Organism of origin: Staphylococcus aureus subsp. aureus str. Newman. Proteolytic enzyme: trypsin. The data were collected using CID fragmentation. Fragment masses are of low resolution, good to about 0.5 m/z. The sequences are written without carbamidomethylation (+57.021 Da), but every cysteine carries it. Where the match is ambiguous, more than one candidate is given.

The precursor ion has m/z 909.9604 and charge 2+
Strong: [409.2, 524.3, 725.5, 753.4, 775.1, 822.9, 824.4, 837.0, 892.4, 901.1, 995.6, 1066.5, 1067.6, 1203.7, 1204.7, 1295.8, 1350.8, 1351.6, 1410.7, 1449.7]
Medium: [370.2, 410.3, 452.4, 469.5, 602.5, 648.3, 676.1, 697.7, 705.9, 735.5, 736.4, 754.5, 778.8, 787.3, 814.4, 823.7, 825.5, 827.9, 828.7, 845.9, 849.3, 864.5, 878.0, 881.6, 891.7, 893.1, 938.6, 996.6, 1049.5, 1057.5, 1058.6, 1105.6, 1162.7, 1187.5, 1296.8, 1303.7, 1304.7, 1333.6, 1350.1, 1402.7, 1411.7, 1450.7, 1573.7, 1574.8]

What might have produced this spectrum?
GNVVVFHANKNDDYVK (prob. 99%)

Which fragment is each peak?
409.2: y(3)
524.3: y(4)
995.6: y(8)
1066.5: y(9)
1203.7: y(10)
602.5: y(10)^2
1350.8: y(11)
676.1: y(11)^2
1449.7: y(12)
775.1: y(13)^2
370.2: b(4)
824.4: b(8)
938.6: b(9)
1295.8: b(12)
648.3: b(12)^2
1410.7: b(13)
705.9: b(13)^2
1573.7: b(14)
787.3: b(14)^2
837.0: b(15)^2
864.5: y(7)-17
1333.6: y(11)-17
452.4: b(5)-17
735.5: b(7)-18
1162.7: b(11)-18
725.5: y(12)^2 or a(7)
753.4: y(6) or b(7)
881.6: y(7) or y(15)^2
901.1: precursor-18^2
410.3: y(3) 13C
825.5: b(8) 13C
996.6: y(8) 13C
1067.6: y(9) 13C
1204.7: y(10) 13C
1296.8: b(12) 13C
1351.6: y(11) 13C
1411.7: b(13) 13C
1450.7: y(12) 13C
1574.8: b(14) 13C